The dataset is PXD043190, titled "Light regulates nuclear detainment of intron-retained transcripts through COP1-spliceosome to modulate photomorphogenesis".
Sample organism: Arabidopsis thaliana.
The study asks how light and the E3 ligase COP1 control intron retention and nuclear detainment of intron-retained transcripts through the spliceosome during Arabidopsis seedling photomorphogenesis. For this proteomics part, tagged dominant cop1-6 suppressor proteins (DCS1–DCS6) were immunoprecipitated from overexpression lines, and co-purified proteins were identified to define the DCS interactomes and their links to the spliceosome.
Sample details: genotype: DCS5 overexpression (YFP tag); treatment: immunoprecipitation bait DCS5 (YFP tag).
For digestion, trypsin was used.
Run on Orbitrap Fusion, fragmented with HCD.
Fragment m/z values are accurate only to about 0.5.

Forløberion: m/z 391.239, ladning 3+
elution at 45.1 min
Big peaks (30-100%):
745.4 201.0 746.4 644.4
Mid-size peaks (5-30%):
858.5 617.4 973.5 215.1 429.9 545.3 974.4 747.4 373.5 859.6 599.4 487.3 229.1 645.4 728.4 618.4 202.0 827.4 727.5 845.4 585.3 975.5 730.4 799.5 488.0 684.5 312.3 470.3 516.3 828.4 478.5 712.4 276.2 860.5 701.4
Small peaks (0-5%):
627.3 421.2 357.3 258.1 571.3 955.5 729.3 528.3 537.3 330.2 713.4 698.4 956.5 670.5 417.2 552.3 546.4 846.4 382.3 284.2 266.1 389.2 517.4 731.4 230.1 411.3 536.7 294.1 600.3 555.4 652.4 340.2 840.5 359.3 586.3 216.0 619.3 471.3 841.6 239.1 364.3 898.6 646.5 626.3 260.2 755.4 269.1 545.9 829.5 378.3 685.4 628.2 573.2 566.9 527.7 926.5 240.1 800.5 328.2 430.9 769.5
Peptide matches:
#1 VVDLTVRLEK (99%)
Modified residues: none
Intensity explained: 41%
Backbone bonds with an ion: 7 of 9
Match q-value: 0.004
Order not shown by the fragments: E9-K10
Explained peaks: 258.1 [y2-H2O+] | 276.2 [y2+] | 373.5 [y6++] | 389.2 [y3+] | 429.9 [y7++] | 487.3 [y8++] | 545.3 [y4+] | 627.3 [b6+] | 628.2 [b6+ 13C] | 644.4 [y5+] | 645.4 [y5+ 13C] | 728.4 [y6-NH3+] | 729.3 [y6-NH3+ 13C] | 745.4 [y6+] | 746.4 [y6+ 13C] | 858.5 [y7+] | 859.6 [y7+ 13C] | 973.5 [y8+] | 974.4 [y8+ 13C]